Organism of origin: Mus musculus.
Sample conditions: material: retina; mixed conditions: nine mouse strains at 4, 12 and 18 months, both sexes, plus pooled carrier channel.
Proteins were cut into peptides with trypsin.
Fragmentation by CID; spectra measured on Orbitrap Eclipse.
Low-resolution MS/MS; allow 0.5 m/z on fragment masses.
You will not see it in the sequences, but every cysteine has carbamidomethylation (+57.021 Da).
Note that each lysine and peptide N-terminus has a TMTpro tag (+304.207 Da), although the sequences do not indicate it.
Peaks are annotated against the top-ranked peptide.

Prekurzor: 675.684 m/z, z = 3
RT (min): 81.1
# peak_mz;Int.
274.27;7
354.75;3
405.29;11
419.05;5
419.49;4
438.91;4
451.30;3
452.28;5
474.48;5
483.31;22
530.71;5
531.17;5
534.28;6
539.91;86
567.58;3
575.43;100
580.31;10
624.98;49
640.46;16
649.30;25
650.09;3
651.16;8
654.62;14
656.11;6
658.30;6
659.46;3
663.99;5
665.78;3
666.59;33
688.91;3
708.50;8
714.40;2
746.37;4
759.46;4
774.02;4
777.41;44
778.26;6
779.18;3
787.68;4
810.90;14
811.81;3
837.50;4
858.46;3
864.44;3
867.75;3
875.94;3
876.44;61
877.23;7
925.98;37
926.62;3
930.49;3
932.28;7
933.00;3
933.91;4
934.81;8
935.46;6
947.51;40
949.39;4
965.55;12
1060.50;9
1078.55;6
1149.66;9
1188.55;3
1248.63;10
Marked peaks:
- y2, 274.27
- y3, 405.29
- y4, 534.28
- y5, 649.30
- y6, 777.41
- y7++, 438.91
- y8, 947.51
- y9, 1060.50
- y10, 1188.55
- b1, 452.28
- b2, 580.31
- b3, 708.50
- b4, 837.50
- b5, 965.55
- b5++, 483.31
- b6, 1078.55
- b6++, 539.91
- b7, 1149.66
- b7++, 575.43
- b8, 1248.63
- b8++, 624.98
- b9++, 688.91
- b11++, 810.90
- b13++, 925.98
- y6-H2O, 759.46
- y7-H2O, 858.46
- y8-NH3, 930.49
- y7 or b12++, 876.44
- y6 isotope, 778.26
Assignment: FQQEQLAVQDEMVR
Match confidence: 0.99
Molecular formula: C81[13C]7H142N22[15N]2O28S
Theoretical neutral mass: 2024.0322 Da
Intensity explained: 75%
Bond coverage: 13 of 13
Source protein: MICOS complex subunit Mic25 (Chchd6, Q91VN4)
Measured neutral mass: 2024.030 Da
Order not fixed by the main ion series: none